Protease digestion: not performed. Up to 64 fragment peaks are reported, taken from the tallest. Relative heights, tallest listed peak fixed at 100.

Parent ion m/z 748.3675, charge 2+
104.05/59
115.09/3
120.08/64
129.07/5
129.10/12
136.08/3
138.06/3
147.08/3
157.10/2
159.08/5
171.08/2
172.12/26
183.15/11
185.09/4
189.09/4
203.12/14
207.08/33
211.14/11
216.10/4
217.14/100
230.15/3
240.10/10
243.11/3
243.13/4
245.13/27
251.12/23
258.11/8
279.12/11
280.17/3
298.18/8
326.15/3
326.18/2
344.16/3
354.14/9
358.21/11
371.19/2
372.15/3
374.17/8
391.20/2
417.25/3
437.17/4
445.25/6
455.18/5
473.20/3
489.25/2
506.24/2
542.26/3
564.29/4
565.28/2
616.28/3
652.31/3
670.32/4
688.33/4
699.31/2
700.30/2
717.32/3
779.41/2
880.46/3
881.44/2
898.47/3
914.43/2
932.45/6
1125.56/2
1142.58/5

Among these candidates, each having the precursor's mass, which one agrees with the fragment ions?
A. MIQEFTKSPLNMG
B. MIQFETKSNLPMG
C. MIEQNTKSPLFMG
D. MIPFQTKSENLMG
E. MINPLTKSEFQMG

Candidate C, MIEQNTKSPLFMG. For the b and y ions, the match counts are 2 for A, 2 for B, 11 for C, 3 for D and 2 for E.

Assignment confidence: confident, 99%
Annotation: imm(M) (104.05) | imm(F) (120.08) | SP-CO internal (157.10) | PL-CO internal (183.15) | SP internal (185.09) | y2 (207.08) | PL internal (211.14) | NT internal (216.10) | a2 (217.14) | TK internal (230.15) | EQ-H2O internal (240.10) | QN internal (243.11) | IE internal (243.13) | b2 (245.13) | FM-CO internal (251.12) | EQ internal (258.11) | FM internal (279.12) | SPL-H2O internal (280.17) | SPL internal (298.18) | QNT-H2O internal (326.15) | QNT internal (344.16) | y3 (354.14) | PLF internal (358.21) | IEQ internal (371.19) | EQN internal (372.15) | b3 (374.17) | SPLF internal (445.25) | EQNT internal (473.20) | PLFM internal (489.25) | b9-H2O 2+ (506.24) | y5 (564.29) | b5 (616.28) | b6-H2O (699.31) | b6-NH3 (700.30) | b6 (717.32) | y7 (779.41) | y8 (880.46) | b8 (932.45) | b10-NH3 (1125.56) | b10 (1142.58)